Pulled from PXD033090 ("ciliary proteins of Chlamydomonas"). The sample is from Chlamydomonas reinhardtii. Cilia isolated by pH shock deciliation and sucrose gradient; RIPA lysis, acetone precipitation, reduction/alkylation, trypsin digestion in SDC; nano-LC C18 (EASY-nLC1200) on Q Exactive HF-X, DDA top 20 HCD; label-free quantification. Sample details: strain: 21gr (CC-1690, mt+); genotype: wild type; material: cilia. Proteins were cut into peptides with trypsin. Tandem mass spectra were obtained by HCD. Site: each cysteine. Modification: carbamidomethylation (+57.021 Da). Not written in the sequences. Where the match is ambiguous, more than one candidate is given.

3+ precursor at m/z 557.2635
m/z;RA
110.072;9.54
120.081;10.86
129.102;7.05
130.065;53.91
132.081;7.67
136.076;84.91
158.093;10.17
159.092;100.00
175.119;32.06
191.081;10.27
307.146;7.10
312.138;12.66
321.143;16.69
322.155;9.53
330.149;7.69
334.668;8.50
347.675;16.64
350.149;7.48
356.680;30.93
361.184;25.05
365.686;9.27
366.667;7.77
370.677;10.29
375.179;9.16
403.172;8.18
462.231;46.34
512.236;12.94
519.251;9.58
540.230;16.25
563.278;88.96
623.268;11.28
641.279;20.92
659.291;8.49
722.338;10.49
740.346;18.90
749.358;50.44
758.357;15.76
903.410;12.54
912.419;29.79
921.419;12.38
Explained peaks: 110.072 immonium H | 136.076 immonium Y | 158.093 y1-NH3 | 159.092 immonium W | 175.119 y1 | 321.143 b6-H2O²⁺ | 322.155 YW-CO internal | 330.149 b6²⁺ | 350.149 YW internal | 361.184 y3 | 366.667 y6-NH3²⁺ | 370.677 b7-H2O²⁺ | 375.179 y6²⁺ | 403.172 b4-H2O | 462.231 y4 | 540.230 b5-H2O | 563.278 y5 | 641.279 b6-H2O | 659.291 b6 | 740.346 b7-H2O | 749.358 y6 | 758.357 b7 | 903.410 b8-H2O | 912.419 y7 | 921.419 b8
Interpretation: EGPHHTVYWTTGER
Certainty: 0.99
Elemental formula: C74H104N22O23 | Precursor mass error: +2.5 ppm | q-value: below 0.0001 | From protein: MORN repeat-containing protein 3 (CHLRE_07g328350v5, A0A2K3DJP7) | Residues: 33-46 | Species: Chlamydomonas reinhardtii | Residues whose order the peaks leave open: E1-T6, G12-E13